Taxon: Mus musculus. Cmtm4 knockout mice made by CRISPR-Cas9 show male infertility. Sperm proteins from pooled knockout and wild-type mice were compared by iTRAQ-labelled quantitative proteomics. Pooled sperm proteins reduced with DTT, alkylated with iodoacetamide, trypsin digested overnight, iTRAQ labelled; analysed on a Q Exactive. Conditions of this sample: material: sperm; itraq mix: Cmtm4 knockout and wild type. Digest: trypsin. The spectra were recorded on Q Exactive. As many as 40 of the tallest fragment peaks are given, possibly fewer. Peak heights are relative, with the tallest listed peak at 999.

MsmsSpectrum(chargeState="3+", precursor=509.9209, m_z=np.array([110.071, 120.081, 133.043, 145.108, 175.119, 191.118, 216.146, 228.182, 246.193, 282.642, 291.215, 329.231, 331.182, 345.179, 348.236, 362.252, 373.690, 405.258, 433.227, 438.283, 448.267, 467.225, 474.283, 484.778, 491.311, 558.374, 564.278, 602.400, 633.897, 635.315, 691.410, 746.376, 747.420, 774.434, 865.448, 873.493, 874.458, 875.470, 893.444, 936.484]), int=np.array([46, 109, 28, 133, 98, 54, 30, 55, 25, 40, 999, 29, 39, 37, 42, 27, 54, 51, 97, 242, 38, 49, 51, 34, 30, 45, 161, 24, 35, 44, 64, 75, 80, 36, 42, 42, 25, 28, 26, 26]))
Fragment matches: 120.081 = imm. F, 133.043 = imm. C(cam), 145.108 = intact tag, 175.119 = y1, 282.642 = y4^2, 345.179 = b4^2, 373.690 = b5^2, 467.225 = y3, 564.278 = y4, 635.315 = y5, 746.376 = b5, 865.448 = a6, 893.444 = b6
Sequence: [+144.1021]-REVC[+57.0215]GFAPYER 0.99
Formula: C64[13C]3H102N19[15N]O19S; Theoretical neutral mass: 1526.7422 Da; Precursor error: -0.9 ppm; Bonds covered: 6 of 10; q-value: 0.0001; Specificity: one end was not made by the enzyme